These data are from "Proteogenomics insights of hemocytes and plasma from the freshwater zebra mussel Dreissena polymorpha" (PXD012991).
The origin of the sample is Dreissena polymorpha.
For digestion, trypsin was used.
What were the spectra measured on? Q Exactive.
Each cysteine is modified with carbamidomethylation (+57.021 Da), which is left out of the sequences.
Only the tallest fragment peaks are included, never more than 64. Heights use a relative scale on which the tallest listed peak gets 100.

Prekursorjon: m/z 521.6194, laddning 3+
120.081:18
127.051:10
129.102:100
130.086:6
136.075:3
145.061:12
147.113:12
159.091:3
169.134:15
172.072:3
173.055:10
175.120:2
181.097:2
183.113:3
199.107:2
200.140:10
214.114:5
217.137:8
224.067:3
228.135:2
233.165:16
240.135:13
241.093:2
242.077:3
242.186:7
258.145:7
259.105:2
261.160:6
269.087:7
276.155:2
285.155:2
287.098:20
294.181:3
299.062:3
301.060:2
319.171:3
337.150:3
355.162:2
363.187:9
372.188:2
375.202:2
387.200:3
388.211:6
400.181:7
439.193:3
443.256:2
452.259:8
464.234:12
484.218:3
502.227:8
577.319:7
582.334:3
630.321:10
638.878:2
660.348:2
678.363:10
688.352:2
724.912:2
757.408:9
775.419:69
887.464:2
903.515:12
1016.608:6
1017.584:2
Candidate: N[Deamidated]GNLFLKPTLTSEK 85%; alternatively NGN[Deamidated]LFLKPTLTSEK 10%
Positional isomers that this scan does not fully resolve.
Modifications: deamidation on N1; Formula: C70H115N17O23; Calculated mass: 1561.8352 Da; Matched intensity: 77%; Cleavages seen: 12 of 13; Protein: GH16 domain-containing protein (DPMN_188878, A0A9D4DRI8); Order not fixed by the main ion series: N1-G2
Fragment assignments for the first candidate: 129.102 is y1-H2O | 775.419 is y7 | 287.098 is b3 | 120.081 is immonium F | 233.165 is int. LF-CO | 464.234 is y4 | 903.515 is y8 | 147.113 is y1 | 145.061 is a2 | 173.055 is b2 | 200.140 is int. NL-CO | 678.363 is y6 | 757.408 is y7-H2O | 363.187 is y3 | 452.259 is y8 2+ | 577.319 is y5 | 258.145 is y2-H2O | 269.087 is b3-H2O | 242.186 is int. LK | 400.181 is b4 | 261.160 is int. LF | 388.211 is y7 2+ | 130.086 is y1-NH3 | 1016.608 is y9 | 582.334 is y10 2+ | 172.072 is int. GN | 199.107 is int. PT | 276.155 is y2 | 181.097 is int. PT-H2O | 259.105 is a3 | 285.155 is int. GNL | 372.188 is a4 | 375.202 is int. NLF | 228.135 is int. NL | 638.878 is y11 2+ | 443.256 is y8-H2O 2+